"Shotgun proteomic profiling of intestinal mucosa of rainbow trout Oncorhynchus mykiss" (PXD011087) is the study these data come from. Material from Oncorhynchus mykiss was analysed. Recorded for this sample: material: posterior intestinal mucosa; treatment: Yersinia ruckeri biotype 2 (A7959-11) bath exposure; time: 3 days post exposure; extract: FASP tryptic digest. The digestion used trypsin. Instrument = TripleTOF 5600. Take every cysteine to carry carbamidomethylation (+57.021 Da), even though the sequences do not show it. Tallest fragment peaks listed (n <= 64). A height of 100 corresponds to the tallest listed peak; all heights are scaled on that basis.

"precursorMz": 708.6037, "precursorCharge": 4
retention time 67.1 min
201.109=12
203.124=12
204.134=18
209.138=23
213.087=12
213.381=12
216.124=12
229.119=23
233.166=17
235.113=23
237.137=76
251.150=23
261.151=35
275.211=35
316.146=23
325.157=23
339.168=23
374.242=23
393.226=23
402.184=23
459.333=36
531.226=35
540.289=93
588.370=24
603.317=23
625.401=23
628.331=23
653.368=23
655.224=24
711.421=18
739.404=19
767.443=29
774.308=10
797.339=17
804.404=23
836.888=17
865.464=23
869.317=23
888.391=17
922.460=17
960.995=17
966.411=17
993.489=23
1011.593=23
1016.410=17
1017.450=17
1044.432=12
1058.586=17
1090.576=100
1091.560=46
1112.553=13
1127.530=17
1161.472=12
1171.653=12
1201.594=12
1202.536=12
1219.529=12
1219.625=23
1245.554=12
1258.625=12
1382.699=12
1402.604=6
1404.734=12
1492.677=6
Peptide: HVVGFLGGSGSNVSEGKEPAGFWSALGGK (very high, 99%)
Modifications: none | Chemical formula: C127H191N35O39 | Calculated monoisotopic mass: 2830.4038 Da | Mass error: -6.4 ppm | Share of listed intensity explained: 37% | Cleavages seen: 14 of 28 | Neutral mass: 2830.386 Da | Residues whose order the peaks leave open: H1-V2, V3-G4, G7-G10, S11-N12, V13-E15, G16-K17, P19-A20, F22-A25, G28-K29
Marked peaks:
| m/z | ion |
|---|---|
| 204.134 | y2 |
| 209.138 | a2 |
| 237.137 | b2 |
| 261.151 | y3 |
| 374.242 | y4 |
| 393.226 | b4 |
| 540.289 | b5 |
| 653.368 | b6 |
| 865.464 | y8 |
| 922.460 | y9 |
| 960.995 | y19++ |
| 1090.576 | y11 |
| 1112.553 | b12 |
| 1201.594 | y12-H2O |
| 1219.625 | y12 |
| 1404.734 | y14 |